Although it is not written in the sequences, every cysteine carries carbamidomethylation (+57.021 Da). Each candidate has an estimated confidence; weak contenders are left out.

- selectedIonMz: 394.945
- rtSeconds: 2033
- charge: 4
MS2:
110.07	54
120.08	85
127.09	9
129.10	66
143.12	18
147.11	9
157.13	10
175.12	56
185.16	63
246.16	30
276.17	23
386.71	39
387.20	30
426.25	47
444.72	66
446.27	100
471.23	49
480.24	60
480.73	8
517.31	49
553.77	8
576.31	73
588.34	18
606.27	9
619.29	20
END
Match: NRAEFANNREEAR
P(correct): 90%
PTMs: none | Elemental formula: C63H101N25O23 | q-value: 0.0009 | Source protein: Nuclear transport factor 2 family protein (PP_2950, Q88IP9) | Protein positions: 49-61 | Observed mass: 1575.751 Da
Assignments:
120.08  imm(F)
175.12  y1
246.16  y2
444.72  y7²⁺
471.23  b4
480.24  y8²⁺
553.77  y9²⁺

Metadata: organism=Pseudomonas putida KT2440. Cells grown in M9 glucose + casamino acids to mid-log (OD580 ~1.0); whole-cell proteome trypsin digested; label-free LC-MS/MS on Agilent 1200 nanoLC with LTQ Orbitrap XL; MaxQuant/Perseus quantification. The sample: strain: PaW85 (KT2440 isogenic); material: whole cells; genotype: wild type; medium: M9 glucose + casamino acids; time: mid-log phase. The digest was prepared with trypsin. The instrument in this experiment was LTQ Orbitrap XL.